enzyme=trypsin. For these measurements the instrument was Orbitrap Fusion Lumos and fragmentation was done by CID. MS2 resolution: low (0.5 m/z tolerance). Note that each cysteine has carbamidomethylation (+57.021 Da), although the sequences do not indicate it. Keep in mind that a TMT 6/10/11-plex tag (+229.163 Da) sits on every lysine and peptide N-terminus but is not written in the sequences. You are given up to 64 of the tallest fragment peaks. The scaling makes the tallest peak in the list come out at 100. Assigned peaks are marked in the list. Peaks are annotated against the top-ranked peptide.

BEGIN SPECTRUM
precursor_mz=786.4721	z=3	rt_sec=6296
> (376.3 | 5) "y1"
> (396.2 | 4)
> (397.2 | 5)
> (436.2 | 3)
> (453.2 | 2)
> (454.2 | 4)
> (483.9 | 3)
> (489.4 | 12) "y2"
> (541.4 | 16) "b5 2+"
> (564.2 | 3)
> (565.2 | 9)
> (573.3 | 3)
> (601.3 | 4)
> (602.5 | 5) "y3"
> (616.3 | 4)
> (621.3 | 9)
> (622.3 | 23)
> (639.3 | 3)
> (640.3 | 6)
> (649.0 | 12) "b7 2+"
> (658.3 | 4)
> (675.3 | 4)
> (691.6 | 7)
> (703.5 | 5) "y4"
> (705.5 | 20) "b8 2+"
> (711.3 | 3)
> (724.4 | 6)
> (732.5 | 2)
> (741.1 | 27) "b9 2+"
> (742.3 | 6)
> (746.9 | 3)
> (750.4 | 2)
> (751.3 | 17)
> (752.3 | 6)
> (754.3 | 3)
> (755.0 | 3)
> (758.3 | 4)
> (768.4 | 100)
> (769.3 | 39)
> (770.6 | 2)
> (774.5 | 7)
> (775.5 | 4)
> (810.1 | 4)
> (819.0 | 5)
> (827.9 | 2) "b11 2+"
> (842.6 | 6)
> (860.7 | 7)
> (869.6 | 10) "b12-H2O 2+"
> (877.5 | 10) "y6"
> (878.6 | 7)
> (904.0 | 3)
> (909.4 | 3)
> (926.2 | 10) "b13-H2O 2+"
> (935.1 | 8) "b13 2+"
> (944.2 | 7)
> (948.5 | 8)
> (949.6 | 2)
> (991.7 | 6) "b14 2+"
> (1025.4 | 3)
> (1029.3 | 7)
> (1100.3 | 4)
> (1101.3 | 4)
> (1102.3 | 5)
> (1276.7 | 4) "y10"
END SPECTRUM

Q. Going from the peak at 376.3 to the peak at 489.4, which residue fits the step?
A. The spacing comes out at 113.1. That corresponds to leucine or isoleucine (L/I), residue mass 113.1.

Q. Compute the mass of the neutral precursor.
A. (m/z − 1.00728) × 3 = 2356.394 Da.

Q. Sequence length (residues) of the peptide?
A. A total of 15 residues.

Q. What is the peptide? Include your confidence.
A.
  IKHEDTNLASSTIIK - confident, 99%